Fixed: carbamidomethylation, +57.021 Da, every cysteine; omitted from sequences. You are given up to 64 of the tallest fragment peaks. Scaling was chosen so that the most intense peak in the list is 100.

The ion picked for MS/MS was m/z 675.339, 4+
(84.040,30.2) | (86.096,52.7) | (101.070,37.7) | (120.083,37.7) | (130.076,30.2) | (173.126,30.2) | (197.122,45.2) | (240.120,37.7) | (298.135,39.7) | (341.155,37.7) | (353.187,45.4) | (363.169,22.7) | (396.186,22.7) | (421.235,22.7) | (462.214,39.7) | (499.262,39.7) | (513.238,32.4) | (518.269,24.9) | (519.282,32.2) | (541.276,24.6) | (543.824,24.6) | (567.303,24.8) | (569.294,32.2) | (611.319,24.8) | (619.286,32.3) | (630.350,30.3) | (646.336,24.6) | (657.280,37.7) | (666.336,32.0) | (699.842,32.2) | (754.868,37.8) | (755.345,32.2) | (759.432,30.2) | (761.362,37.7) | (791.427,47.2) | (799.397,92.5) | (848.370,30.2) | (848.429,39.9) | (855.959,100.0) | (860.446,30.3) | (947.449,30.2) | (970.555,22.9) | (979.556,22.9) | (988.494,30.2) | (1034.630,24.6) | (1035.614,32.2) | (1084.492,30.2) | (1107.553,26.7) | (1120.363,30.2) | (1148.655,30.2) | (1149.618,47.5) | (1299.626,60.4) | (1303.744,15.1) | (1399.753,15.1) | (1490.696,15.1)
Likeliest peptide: QLQFLETQLAQVSQHVSDLEEQK
Certainty: probable
Other possibilities: none in contention
Calculated monoisotopic mass: 2697.3610 Da; Share of listed intensity explained: 35%; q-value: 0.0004; From protein: FYVE and coiled-coil domain-containing protein 1 (FYCO1, Q9BQS8); Organism: Homo sapiens; Neutral mass: 2697.327 Da
Peak assignments:
(84.040,30.2) "n/a" | (86.096,52.7) "L/I immonium" | (101.070,37.7) "a1" | (120.083,37.7) "F immonium" | (130.076,30.2) "n/a" | (173.126,30.2) "n/a" | (197.122,45.2) "n/a" | (240.120,37.7) "n/a" | (298.135,39.7) "n/a" | (341.155,37.7) "n/a" | (353.187,45.4) "b3-17" | (363.169,22.7) "n/a" | (396.186,22.7) "n/a" | (421.235,22.7) "n/a" | (462.214,39.7) "n/a" | (499.262,39.7) "b4-18" | (513.238,32.4) "n/a" | (518.269,24.9) "n/a" | (519.282,32.2) "n/a" | (541.276,24.6) "n/a" | (543.824,24.6) "n/a" | (567.303,24.8) "n/a" | (569.294,32.2) "n/a" | (611.319,24.8) "n/a" | (619.286,32.3) "n/a" | (630.350,30.3) "b5" | (646.336,24.6) "y5" | (657.280,37.7) "n/a" | (666.336,32.0) "n/a" | (699.842,32.2) "y12^2" | (754.868,37.8) "y13-18^2" | (755.345,32.2) "y13-17^2" | (759.432,30.2) "n/a" | (761.362,37.7) "y6" | (791.427,47.2) "n/a" | (799.397,92.5) "y14^2" | (848.370,30.2) "n/a" | (848.429,39.9) "n/a" | (855.959,100.0) "n/a" | (860.446,30.3) "b7" | (947.449,30.2) "y8" | (970.555,22.9) "n/a" | (979.556,22.9) "n/a" | (988.494,30.2) "b8" | (1034.630,24.6) "n/a" | (1035.614,32.2) "n/a" | (1084.492,30.2) "n/a" | (1107.553,26.7) "n/a" | (1120.363,30.2) "n/a" | (1148.655,30.2) "n/a" | (1149.618,47.5) "n/a" | (1299.626,60.4) "y11" | (1303.744,15.1) "n/a" | (1399.753,15.1) "b12" | (1490.696,15.1) "n/a"

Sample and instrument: The sample was sourced from Homo sapiens. The sample was digested using trypsin. The instrument used was TripleTOF 5600.